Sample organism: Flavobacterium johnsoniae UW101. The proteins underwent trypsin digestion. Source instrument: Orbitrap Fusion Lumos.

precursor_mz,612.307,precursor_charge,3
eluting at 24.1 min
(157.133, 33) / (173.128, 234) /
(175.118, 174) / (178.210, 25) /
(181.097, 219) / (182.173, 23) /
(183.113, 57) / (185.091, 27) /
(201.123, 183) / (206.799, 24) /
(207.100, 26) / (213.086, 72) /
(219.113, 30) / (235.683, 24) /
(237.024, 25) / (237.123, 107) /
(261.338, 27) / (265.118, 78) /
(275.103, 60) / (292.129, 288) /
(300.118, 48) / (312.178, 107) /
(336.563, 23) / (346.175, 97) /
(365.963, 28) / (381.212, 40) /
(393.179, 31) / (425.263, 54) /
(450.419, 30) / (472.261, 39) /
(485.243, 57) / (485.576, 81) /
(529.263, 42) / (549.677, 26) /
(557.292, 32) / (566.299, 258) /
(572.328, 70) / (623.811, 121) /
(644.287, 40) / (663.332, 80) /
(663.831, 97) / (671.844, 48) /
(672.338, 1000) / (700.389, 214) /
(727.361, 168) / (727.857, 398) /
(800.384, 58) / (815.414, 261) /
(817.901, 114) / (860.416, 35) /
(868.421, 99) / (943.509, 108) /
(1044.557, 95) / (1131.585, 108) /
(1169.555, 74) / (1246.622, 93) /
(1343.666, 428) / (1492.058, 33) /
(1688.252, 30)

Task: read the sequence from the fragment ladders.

The precursor ion at m/z 612.307 carries charge 3+, so its neutral mass is 1833.899 Da.

y ladder from the C-terminus, baseline water + proton = 19.018:
y1 175.118: +156.100 = R
y2 312.178: +137.060 = H
y3 425.263: +113.085 = L/I
y4 572.328: +147.065 = F
y5 700.389: +128.061 = Q
y6 815.414: +115.025 = D
y7 943.509: +128.095 = K
y8 1044.557: +101.048 = T
y9 1131.585: +87.028 = S
y10 1246.622: +115.037 = perhaps D
y11 1343.666: +97.044 = P
Between the last y ion and the whole peptide (MH+): 491.24 = a gap of unknown composition

Putting the steps together: [491.24 Da]P[115.037 Da]STKDQFLHR. This is not a full sequence. L stands for leucine or isoleucine, which have the same mass.

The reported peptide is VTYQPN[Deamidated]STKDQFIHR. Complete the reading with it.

Gap 491.24 -> VTYQ (491.238)
Gap 115.037 -> N[Deamidated] (115.027)
The whole peptide comes to 1833.901 Da, against 1833.899 measured.

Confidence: very high
Peaks accounted for: 672.338: y11++ | 1343.666: y11+ | 727.857: y12-NH3++ | 292.129: int YQ | 815.414: y6+ | 566.299: y9++ | 173.128: a2+ | 700.389: y5+ | 201.123: b2+ | 175.118: y1+ | 727.361: y12-H2O++ | 623.811: y10++ | 817.901: y13++ | 1131.585: y9+ | 943.509: y7+ | 237.123: int TY-CO | 312.178: y2+ | 868.421: y14++ | 346.175: b3-H2O+ | 663.831: y11-NH3++ | 1044.557: y8+ | 1246.622: y10+ | 663.332: y11-H2O++ | 265.118: int TY | 213.086: int PN[Deamidated] | 572.328: y4+ | 183.113: b2-H2O+ | 425.263: y3+ | 300.118: int PN[Deamidated]S | 529.263: int PN[Deamidated]STK | 644.287: int PN[Deamidated]STKD | 472.261: y7++ | 557.292: y9-H2O++ | 393.179: int TYQ | 185.091: int PN[Deamidated]-CO